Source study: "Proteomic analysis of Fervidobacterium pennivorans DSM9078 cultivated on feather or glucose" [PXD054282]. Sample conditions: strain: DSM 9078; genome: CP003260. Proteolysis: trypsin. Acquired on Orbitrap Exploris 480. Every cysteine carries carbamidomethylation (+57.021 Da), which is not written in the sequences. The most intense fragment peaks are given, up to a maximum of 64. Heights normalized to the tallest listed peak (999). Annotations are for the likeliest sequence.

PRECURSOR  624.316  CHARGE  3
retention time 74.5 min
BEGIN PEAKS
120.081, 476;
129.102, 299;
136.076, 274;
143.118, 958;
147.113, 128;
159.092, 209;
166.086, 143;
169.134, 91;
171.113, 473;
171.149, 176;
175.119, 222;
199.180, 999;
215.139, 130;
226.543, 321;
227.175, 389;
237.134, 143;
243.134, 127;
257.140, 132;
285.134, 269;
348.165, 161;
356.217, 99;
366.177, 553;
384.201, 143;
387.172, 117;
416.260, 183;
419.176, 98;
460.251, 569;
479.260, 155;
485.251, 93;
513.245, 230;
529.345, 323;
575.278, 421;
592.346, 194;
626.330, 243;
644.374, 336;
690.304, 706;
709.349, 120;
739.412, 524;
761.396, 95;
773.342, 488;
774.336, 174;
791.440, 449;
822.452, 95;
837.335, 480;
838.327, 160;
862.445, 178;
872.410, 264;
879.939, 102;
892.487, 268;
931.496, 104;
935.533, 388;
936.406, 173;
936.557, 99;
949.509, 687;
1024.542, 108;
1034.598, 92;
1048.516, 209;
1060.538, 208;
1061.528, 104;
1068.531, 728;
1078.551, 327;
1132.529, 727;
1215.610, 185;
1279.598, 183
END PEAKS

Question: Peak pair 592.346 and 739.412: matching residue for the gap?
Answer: The spacing of 147.066 matches phenylalanine (F), whose residue mass is 147.068.

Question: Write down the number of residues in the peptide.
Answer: Length: 16 residues.

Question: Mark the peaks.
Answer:
460.251 y4
575.278 y5
690.304 y6
837.335 y7
419.176 y7 2+
936.406 y8
1132.529 y10
1279.598 y11
227.175 b2
356.217 b3
592.346 b5
739.412 b6
935.533 b8
1034.598 b9
862.445 b15 2+
773.342 y7-CH4SO
387.172 y7-CH4SO 2+
872.410 y8-CH4SO
1068.531 y10-CH4SO
199.180 a2
348.165 EVH-H2O internal
366.177 EVH internal
384.201 VHF internal
479.260 LEVH internal
513.245 EVHF internal
120.081 immonium F

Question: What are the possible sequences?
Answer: {"ILEVHFPVVM[Oxidation]DDGRVE": "near certain"}

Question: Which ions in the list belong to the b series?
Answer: b2, b3, b5, b6, b8, b9 and b15.

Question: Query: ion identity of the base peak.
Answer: The ion a2 accounts for m/z 199.180: the first 2 residues (IL), charge 1+, minus CO.

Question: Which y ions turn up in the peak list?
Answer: y4, y5, y6, y7, y8, y10 and y11.